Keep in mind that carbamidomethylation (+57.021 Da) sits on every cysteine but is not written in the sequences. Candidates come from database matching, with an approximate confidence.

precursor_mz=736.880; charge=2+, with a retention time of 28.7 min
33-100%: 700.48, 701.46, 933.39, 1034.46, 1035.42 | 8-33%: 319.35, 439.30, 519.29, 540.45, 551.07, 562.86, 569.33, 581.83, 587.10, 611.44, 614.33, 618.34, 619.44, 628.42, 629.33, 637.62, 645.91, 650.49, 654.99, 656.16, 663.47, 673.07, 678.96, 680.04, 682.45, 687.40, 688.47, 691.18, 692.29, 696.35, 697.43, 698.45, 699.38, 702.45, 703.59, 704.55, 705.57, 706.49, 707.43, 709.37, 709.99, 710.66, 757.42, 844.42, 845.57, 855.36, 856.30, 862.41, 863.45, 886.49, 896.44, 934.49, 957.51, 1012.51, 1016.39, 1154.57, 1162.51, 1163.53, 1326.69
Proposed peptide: (pyro)-QAKKTAEDVAETAK
How sure: high, 99%
Could also be: none
Modified residues: cyclisation to pyroglutamate on the N-terminus
Molecular formula: C62H105N17O24
Matched intensity: 43%
Bond coverage: 9 of 13
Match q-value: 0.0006
Observed mass: 1471.745 Da
Order taken from the database: Q1-A2, E7-D8, A10-E11, T12-A13
Fragment assignments: b4 (439.30); y5 (519.29); y11++ (581.83); b6 (611.44); y6 (618.34); y6 iso1 (619.44); y12++ (645.91); b8 (855.36); b8 iso1 (856.30); y8 (862.41); y8 iso1 (863.45); y9 (933.39); y9 iso1 (934.49); y10 (1034.46); y10 iso1 (1035.42); b11 (1154.57); y11 (1162.51); y11 iso1 (1163.53); b13 (1326.69)

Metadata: Derived from Pseudomonas putida KT2440. Sample details: strain: KT2440; material: soluble cell lysate, Ni-Sepharose eluate; treatment: His6-PhaF bait pull-down; medium: M63 nitrogen-limited minimal medium with 15 mM sodium octanoate; time: 24 hours; extract: Ni-Sepharose affinity elution. The digest was prepared with trypsin. Mass spectrometer LTQ Orbitrap Velos, fragmentation CID. MS2 resolution: low (0.5 m/z tolerance).